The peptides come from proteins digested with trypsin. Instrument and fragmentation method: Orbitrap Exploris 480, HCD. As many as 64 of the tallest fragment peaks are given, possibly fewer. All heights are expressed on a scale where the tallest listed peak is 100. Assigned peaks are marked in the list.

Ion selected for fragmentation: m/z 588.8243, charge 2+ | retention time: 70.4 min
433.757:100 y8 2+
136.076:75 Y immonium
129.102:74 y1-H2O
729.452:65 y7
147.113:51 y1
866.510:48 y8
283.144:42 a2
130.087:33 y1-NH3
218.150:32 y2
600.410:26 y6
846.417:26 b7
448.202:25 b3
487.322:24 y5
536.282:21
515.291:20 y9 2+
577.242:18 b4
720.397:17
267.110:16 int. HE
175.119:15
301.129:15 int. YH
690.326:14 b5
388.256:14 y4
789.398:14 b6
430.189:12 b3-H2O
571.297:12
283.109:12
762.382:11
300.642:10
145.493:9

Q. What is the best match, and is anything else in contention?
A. FYHELVGLAK
Confidence: high

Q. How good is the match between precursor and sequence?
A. Theoretical m/z = 588.8242, thus error = +0.1 ppm.